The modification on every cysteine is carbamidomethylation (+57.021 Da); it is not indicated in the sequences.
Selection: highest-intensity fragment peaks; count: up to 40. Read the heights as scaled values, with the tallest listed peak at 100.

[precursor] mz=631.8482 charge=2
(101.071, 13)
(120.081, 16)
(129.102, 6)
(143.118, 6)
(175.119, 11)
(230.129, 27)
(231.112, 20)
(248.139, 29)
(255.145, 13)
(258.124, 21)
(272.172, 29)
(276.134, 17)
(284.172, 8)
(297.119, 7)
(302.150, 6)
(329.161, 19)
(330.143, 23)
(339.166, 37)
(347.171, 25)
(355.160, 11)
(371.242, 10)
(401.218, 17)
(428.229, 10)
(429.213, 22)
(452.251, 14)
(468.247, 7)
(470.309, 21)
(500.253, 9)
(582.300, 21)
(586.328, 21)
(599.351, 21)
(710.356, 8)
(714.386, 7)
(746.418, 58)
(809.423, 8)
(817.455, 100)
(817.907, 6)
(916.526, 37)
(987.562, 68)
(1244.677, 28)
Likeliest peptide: QFAVAFEVVPR (high, 99%)
Modified residues: none; Backbone bonds with an ion: 9 of 10
What each peak is:
101.071 → a1+
120.081 → immonium F
175.119 → y1+
248.139 → a2+
255.145 → y2-NH3+
258.124 → b2-H2O+
272.172 → y2+
276.134 → b2+
329.161 → b3-H2O+
330.143 → b3-NH3+
347.171 → b3+
371.242 → y3+
428.229 → b4-H2O+
429.213 → b4-NH3+
470.309 → y4+
500.253 → b5-NH3+
599.351 → y5+
746.418 → y6+
817.455 → y7+
916.526 → y8+
987.562 → y9+

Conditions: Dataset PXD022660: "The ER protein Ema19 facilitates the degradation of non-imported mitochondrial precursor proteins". The study covers Chlamydomonas reinhardtii and Saccharomyces cerevisiae. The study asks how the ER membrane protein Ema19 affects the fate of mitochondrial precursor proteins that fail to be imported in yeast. The sample: material: cell lysate; medium: full medium with 2% glucose; extract: GFP-Trap co-immunoprecipitation, on-bead tryptic digest. Proteins were proteolysed with trypsin. Instrument used: Q Exactive HF. Note that fragments of known charge are reported as if singly charged.